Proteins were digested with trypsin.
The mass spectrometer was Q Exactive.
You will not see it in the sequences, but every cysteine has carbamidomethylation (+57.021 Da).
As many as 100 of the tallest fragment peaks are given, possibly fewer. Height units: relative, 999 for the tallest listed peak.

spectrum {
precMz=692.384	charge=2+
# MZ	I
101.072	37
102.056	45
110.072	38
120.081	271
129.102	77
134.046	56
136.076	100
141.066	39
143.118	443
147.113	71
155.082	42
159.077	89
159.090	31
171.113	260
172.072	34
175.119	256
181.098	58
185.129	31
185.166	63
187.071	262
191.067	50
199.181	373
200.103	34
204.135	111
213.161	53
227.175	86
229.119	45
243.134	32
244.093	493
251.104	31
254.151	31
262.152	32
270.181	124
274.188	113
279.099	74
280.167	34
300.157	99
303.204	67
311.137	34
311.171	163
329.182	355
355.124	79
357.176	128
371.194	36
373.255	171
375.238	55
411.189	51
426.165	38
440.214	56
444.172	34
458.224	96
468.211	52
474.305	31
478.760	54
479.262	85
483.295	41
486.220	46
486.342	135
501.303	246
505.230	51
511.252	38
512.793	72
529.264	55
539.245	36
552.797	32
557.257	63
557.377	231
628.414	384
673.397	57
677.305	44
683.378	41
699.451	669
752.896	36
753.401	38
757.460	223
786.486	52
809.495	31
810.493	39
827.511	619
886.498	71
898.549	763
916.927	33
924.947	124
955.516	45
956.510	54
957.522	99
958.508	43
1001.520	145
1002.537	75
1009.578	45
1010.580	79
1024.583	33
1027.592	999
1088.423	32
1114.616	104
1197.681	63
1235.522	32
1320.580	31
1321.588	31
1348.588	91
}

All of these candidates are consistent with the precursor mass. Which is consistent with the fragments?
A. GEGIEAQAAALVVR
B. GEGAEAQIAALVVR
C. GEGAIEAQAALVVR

A fits best.

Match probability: 0.99
Fragment annotation: [(101.072, "immonium Q"), (102.056, "immonium E"), (143.118, "internal GI-28"), (159.077, "a2"), (171.113, "internal GI"), (175.119, "y1"), (185.129, "internal AL"), (185.166, "internal LV-28"), (187.071, "b2"), (200.103, "internal AQ"), (213.161, "internal LV"), (243.134, "internal IE"), (244.093, "b3"), (274.188, "y2"), (300.157, "internal EGI"), (329.182, "a4"), (357.176, "b4"), (371.194, "internal GIEA"), (373.255, "y3"), (458.224, "a5"), (468.211, "b5-18"), (486.220, "b5"), (486.342, "y4"), (529.264, "a6"), (539.245, "b6-18"), (557.257, "b6"), (557.377, "y5"), (628.414, "y6"), (683.378, "precursor-18^2+"), (699.451, "y7"), (827.511, "y8"), (898.549, "y9"), (1009.578, "y10-18"), (1027.592, "y10")]